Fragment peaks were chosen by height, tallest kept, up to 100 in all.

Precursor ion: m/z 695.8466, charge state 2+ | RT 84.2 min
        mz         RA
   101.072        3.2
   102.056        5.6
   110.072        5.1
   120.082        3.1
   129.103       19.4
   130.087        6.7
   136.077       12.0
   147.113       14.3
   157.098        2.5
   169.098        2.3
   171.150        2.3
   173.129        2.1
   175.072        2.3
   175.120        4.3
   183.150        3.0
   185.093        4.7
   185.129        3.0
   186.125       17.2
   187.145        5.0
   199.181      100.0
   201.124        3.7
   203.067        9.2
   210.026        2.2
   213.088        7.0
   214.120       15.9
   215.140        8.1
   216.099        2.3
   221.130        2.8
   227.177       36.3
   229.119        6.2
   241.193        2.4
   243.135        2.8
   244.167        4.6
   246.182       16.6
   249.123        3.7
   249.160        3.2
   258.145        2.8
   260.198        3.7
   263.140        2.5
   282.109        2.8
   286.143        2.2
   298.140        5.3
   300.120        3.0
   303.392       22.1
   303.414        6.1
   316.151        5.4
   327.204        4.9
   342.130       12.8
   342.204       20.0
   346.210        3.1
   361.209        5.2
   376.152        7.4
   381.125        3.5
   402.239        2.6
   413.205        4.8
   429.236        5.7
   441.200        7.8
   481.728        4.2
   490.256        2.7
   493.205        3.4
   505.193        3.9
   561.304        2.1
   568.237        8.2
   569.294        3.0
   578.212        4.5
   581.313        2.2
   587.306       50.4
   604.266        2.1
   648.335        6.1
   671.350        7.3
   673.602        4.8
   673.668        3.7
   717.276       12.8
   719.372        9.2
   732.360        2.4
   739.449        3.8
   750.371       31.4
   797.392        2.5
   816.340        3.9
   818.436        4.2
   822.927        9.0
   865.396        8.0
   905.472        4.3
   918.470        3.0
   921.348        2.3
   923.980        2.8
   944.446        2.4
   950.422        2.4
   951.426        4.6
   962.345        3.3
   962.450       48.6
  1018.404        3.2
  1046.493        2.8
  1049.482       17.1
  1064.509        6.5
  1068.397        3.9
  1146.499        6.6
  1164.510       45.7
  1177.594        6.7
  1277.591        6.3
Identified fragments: 147.11 y1+ +K, 246.18 y2+ +V, 361.21 y3+ +D, 490.26 y4+ +E, 587.31 y5+ +P, 750.37 y6+ +Y, 865.40 y7+ +D, 962.45 y8+ +P, 481.73 y8++, 1049.48 y9+ +S, 1164.51 y10+ +D, 1277.59 y11+ +L, 227.18 b2+ +LL, 342.20 b3+ +D, 429.24 b4+ +S, 129.10 y1-H2O+, 130.09 y1-NH3+, 569.29 y5-H2O+, 732.36 y6-H2O+, 944.45 y8-H2O+, 1146.50 y10-H2O+, 199.18 a2+, 157.10 int(SP-CO), 175.07 int(DS-CO), 185.09 int(SP), 201.12 int(LD-CO), 203.07 int(DS), 213.09 int(PD), 229.12 int(LD), 282.11 int(DSP-H2O), 298.14 int(LDS-H2O), 300.12 int(DSP), 316.15 int(LDS), 342.13 int(PED), 376.15 int(PDY), 413.21 int(LDSP), 441.20 int(PEDV), 505.19 int(DYPE), 717.28 int(PDYPED), 102.06 imm. E, 136.08 imm. Y
Candidate: LLDSPDYPEDVK
Estimated probability: 99%
PTMs: none
Error: +8.8 ppm
Intensity explained: 68%
Backbone bonds with an ion: 11 of 11
Neutral mass: 1389.679 Da

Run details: The sample analysed here came from Drosophila melanogaster. Proteolytic enzyme: trypsin. Fragmentation method: HCD.